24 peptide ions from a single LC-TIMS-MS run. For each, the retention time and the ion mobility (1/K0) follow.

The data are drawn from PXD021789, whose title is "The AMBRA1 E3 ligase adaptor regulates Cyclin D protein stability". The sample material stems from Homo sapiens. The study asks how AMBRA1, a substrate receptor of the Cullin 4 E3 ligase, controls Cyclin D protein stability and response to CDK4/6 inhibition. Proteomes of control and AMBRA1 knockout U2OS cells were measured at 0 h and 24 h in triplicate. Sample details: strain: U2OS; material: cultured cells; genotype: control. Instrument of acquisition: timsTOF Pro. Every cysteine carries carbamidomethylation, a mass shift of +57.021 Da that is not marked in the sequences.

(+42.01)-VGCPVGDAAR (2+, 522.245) RT 7.8 min; 1/K0 = 0.881
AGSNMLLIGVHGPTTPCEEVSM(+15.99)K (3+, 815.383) RT 21.2 min; 1/K0 = 0.947
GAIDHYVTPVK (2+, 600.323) RT 11.9 min; 1/K0 = 0.924
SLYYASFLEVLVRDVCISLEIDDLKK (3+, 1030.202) RT 46.8 min; 1/K0 = 1.234
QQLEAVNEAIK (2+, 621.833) RT 13.4 min; 1/K0 = 0.959
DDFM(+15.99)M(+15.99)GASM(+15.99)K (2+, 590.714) RT 3.7 min; 1/K0 = 0.885
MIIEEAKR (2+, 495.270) RT 7.2 min; 1/K0 = 0.857
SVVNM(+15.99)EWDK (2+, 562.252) RT 11.1 min; 1/K0 = 0.875
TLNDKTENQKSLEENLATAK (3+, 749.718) RT 23.2 min; 1/K0 = 0.988
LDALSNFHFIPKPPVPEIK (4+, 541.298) RT 27.8 min; 1/K0 = 0.862
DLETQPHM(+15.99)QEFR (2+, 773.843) RT 9.6 min; 1/K0 = 1.028
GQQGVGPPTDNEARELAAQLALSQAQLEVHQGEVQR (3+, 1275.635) RT 28.8 min; 1/K0 = 1.165
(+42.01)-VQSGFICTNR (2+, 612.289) RT 10.8 min; 1/K0 = 0.921
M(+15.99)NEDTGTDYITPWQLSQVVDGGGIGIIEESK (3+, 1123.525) RT 36.1 min; 1/K0 = 1.106
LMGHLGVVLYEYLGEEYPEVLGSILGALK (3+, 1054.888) RT 46.9 min; 1/K0 = 1.131
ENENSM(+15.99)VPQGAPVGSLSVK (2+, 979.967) RT 16.8 min; 1/K0 = 1.156
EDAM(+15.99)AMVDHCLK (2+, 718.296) RT 12.9 min; 1/K0 = 1.013
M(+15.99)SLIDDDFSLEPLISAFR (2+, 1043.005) RT 38.8 min; 1/K0 = 1.212
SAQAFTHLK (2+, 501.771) RT 7.2 min; 1/K0 = 0.864
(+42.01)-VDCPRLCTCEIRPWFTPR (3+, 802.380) RT 25.5 min; 1/K0 = 0.960
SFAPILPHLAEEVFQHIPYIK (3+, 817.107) RT 39.5 min; 1/K0 = 1.054
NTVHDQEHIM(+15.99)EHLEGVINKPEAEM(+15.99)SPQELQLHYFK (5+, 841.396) RT 20.9 min; 1/K0 = 1.056
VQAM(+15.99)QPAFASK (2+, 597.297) RT 8.5 min; 1/K0 = 0.908
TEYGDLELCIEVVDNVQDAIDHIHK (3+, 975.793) RT 36.3 min; 1/K0 = 1.088